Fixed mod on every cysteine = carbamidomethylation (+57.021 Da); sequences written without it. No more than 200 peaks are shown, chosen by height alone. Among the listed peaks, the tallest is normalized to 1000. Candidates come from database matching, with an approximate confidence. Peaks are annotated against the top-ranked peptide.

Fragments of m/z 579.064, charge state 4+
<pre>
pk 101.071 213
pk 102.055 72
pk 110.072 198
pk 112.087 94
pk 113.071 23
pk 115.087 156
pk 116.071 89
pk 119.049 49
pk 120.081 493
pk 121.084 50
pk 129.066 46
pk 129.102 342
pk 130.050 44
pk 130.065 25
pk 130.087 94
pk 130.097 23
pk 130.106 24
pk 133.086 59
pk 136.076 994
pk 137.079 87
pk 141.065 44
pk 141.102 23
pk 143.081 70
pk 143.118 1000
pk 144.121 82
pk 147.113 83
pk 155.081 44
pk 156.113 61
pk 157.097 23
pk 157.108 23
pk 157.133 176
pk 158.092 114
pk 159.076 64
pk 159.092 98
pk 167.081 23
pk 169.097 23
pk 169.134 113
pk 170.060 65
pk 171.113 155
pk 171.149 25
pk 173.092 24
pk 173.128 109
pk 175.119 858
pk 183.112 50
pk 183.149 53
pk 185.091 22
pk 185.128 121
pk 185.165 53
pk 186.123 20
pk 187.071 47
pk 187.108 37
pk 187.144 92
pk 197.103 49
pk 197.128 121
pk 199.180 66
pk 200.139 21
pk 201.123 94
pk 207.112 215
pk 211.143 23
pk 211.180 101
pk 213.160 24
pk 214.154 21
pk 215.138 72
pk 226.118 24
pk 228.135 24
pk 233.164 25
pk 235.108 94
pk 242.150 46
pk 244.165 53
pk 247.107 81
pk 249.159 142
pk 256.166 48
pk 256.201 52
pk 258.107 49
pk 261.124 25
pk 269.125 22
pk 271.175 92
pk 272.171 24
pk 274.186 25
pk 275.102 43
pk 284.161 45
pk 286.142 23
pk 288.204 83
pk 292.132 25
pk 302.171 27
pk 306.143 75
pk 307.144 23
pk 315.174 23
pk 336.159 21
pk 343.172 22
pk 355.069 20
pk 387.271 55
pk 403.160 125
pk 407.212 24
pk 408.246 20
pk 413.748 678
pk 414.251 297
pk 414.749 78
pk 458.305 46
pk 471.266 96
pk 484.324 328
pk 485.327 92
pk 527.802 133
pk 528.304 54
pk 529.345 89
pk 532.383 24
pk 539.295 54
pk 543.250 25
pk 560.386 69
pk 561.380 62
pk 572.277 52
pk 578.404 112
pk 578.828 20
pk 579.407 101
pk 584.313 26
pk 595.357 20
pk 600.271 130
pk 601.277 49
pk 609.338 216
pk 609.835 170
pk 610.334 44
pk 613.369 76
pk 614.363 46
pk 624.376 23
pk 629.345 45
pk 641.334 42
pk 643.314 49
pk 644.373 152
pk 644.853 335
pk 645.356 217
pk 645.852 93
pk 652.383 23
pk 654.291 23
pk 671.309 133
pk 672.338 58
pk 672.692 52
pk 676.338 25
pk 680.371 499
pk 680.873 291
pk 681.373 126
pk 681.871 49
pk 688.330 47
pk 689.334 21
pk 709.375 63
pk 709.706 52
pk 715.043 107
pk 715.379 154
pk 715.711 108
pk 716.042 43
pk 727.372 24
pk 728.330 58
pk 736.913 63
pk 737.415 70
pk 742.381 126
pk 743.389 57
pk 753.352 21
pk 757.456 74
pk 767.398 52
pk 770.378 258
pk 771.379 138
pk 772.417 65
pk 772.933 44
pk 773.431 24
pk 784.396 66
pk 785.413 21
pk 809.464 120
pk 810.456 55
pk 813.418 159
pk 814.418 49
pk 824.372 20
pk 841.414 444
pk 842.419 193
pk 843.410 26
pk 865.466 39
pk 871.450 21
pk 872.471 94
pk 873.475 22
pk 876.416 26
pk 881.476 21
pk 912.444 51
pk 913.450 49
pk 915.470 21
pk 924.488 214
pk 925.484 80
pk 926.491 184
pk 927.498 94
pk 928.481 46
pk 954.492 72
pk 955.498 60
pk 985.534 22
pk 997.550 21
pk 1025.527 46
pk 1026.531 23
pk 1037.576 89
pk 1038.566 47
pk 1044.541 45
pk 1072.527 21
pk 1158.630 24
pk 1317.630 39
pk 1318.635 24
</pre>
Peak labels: 175.12 [y1]; 288.20 [y2]; 387.27 [y3]; 484.32 [y4]; 613.37 [y5]; 413.75 [y7++]; 471.27 [y8++]; 527.80 [y9++]; 609.34 [y10++]; 644.85 [y11++]; 680.37 [y12++]; 736.91 [y13++]; 865.47 [y16++]; 629.35 [y17+++]; 715.04 [y19+++]; 171.11 [b2]; 584.31 [b5]; 641.33 [b6]; 770.38 [b7]; 841.41 [b8]; 954.49 [b9]; 1025.53 [b10]; 157.11 [y1-H2O]; 158.09 [y1-NH3]; 595.36 [y5-H2O]; 809.46 [y7-NH3]; 924.49 [y8-NH3]; 1037.58 [y9-NH3]; 753.35 [b7-NH3]; 143.12 [a2]; 271.18 [a3]; 742.38 [a7]; 813.42 [a8]; 115.09 [int. AA-CO]; 143.08 [int. AA]; 157.13 [int. AL-CO]; 159.08 [int. GE-CO]; 169.13 [int. PV-CO]; 185.13 [int. AL]; 185.17 [int. VL-CO]; 187.07 [int. GE]; 197.13 [int. PV]; 207.11 [int. AY-CO]; 213.16 [int. VL]; 214.15 [int. LQ-CO]; 235.11 [int. AY]; 242.15 [int. LQ]; 256.17 [int. ALA]; 258.11 [int. QE]; 286.14 [int. LDG]; 306.14 [int. AAY]; 343.17 [int. ERG]; 101.07 [imm Q]; 102.06 [imm E]; 112.09 [imm R-NH3]; 136.08 [imm Y]; 137.08 [imm Y 13C]; 144.12 [a2 13C]; 307.14 [int. AAY 13C]; 414.25 [y7++ 13C]; 414.75 [y7++ 13C2]; 485.33 [y4 13C]; 528.30 [y9++ 13C]; 609.84 [y10++ 13C]; 610.33 [y10++ 13C2]; 645.36 [y11++ 13C]; 680.87 [y12++ 13C]; 681.37 [y12++ 13C2]; 681.87 [y12++ 13C3]; 715.38 [y19+++ 13C]; 715.71 [y19+++ 13C2]; 716.04 [y19+++ 13C3]; 737.42 [y13++ 13C]; 743.39 [a7 13C]; 771.38 [b7 13C]; 814.42 [a8 13C]; 842.42 [b8 13C]; 925.48 [y8-NH3 13C]; 955.50 [b9 13C]; 1026.53 [b10 13C]
Peptide candidates:
* GLQERGEALAAYLDGREPVLR - 0.99
Mods: none
Share of listed intensity explained: 64%
Bond coverage: 17 of 20
Observed mass: 2312.227 Da
Residues the ladder does not order: G1-L2, Q3-E4, G15-R16

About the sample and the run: Taxon: Homo sapiens. Sample conditions: strain: HUVEC (primary human umbilical vein endothelial cells); material: endothelial cells; extract: cytoplasmic protein fraction; treatment: untreated control; method: Q Exactive, data-dependent acquisition, label-free. Digestion enzyme: trypsin. Fragmentation: HCD.